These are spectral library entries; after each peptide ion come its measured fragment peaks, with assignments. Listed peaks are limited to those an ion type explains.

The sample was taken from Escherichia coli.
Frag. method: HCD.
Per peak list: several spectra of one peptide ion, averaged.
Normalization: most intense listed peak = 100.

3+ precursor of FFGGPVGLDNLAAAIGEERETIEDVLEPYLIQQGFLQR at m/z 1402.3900
BEGIN PEAKS
• 577.3139 ... 10 <a6>
• 605.3090 ... 10 <b6>
• 620.3535 ... 8 <y5>
• 662.3294 ... 4 <b7>
• 681.8791 ... 11 <y11^2>
• 748.4106 ... 9 <y6>
• 775.4122 ... 6 <b8>
• 876.4676 ... 20 <y7>
• 989.5539 ... 14 <y8>
• 1102.6334 ... 10 <y9>
• 1117.5682 ... 6 <b11>
• 1188.6073 ... 5 <b12>
• 1265.7046 ... 5 <y10>
• 1288.6703 ... 6 <y21^2>
• 1362.7540 ... 100 <y11>
• 1381.7065 ... 21 <y23^2>
• 1438.2513 ... 9 <y24^2>
• 1438.7458 ... 18 <y24^2 M+1>
• 1473.7703 ... 15 <y25^2>
• 1491.7988 ... 25 <y12>
• 1509.2871 ... 15 <y26^2>
• 1509.7806 ... 33 <y26^2 M+1>
• 1544.8035 ... 20 <y27^2>
• 1601.3428 ... 7 <y28^2>
• 1604.8815 ... 17 <y13>
• 1658.3625 ... 12 <y29^2>
• 1658.8617 ... 26 <y29^2 M+1>
• 1703.9524 ... 16 <y14>
• 1715.8682 ... 19 <y30^2>
• 1772.4102 ... 6 <y31^2>
• 1772.9181 ... 17 <y31^2 M+1>
• 1800.9248 ... 25 <y32^2>
• 1801.4292 ... 63 <y32^2 M+1>
• 1818.9813 ... 6 <y15>
• 1897.9443 ... 5 <b19-NH3>
• 1898.9506 ... 6 <b19-NH3 M+1>
• 1948.0165 ... 6 <y16>
END PEAKS
Probability correct: 0.99

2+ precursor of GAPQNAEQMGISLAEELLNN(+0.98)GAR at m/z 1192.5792
BEGIN PEAKS
• 175.1190 ... 24 <y1>
• 226.1184 ... 58 <b3>
• 303.1766 ... 100 <y3>
• 340.1613 ... 42 <internal PQN>
• 418.2038 ... 41 <y4>
• 451.1924 ... 16 <b5-NH3>
• 522.2302 ... 28 <b6-NH3>
• 532.2477 ... 41 <y5>
• 539.2574 ... 19 <b6>
• 540.2411 ... 36 <internal PQNAE>
• 645.3319 ... 30 <y6>
• 650.2892 ... 10 <b7-H2O>
• 651.2737 ... 23 <b7-NH3>
• 668.2999 ... 36 <b7>
• 758.4194 ... 21 <y7>
• 779.3319 ... 10 <b8-NH3>
• 796.3553 ... 10 <b8>
• 887.4582 ... 23 <y8>
• 910.3696 ... 12 <b9-NH3>
• 927.3981 ... 14 <b9>
• 1016.5027 ... 28 <y9>
• 1087.5402 ... 48 <y10>
• 1097.5103 ... 9 <b11>
• 1120.0465 ... 27 <y21-NH3^2>
• 1128.5579 ... 58 <y21^2>
• 1200.6289 ... 27 <y11>
• 1287.6571 ... 99 <y12>
• 1400.7405 ... 18 <y13>
• 1457.7629 ... 83 <y14>
• 1588.8053 ... 42 <y15>
• 1699.8428 ... 12 <y16-NH3>
• 1716.8627 ... 26 <y16>
• 1845.9180 ... 22 <y17>
• 1916.9559 ... 12 <y18>
• 1917.9331 ... 11 <y18 M+1>
• 2030.9922 ... 9 <y19>
END PEAKS
Probability correct: 0.99

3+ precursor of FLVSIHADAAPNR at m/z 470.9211
BEGIN PEAKS
• 110.0716 ... 33 <Imm-H>
• 120.0809 ... 100 <Imm-F>
• 175.1189 ... 14 <y1>
• 233.1645 ... 33 <a2>
• 261.1596 ... 6 <b2>
• 386.2141 ... 7 <y3>
• 426.2092 ... 8 <y8^2>
• 528.2882 ... 14 <y5>
• 643.3147 ... 11 <y6>
• 714.3521 ... 18 <y7>
• 851.4083 ... 9 <y8>
END PEAKS
Probability correct: 0.99